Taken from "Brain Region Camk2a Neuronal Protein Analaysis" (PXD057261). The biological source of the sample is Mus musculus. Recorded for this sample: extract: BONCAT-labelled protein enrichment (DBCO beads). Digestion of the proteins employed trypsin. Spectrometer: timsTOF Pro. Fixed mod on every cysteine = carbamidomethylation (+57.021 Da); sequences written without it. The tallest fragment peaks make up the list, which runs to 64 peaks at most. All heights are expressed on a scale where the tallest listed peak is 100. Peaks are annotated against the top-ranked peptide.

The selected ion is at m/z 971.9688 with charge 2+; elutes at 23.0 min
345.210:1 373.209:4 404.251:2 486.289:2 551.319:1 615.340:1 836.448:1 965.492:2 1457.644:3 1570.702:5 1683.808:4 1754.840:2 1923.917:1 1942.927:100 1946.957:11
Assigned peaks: y3 = 404.25, y4 = 551.32, y7 = 836.45, y8 = 965.49, y12 = 1457.64, y13 = 1570.70, y14 = 1683.81, y15 = 1754.84, b4 = 373.21, b5 = 486.29, b6-H2O = 615.34, a4 = 345.21, prec = 1942.93
Call: STAIIFDDDEGDLFKEK
Chance of being right: 0.99
PTMs: none | Formula: C86H131N19O32 | Monoisotopic mass: 1941.9208 Da | Error: +1.2 ppm | Intensity explained: 91% | Bond coverage: 8 of 16 | Protein: WASH complex subunit 2 (Washc2, Q6PGL7)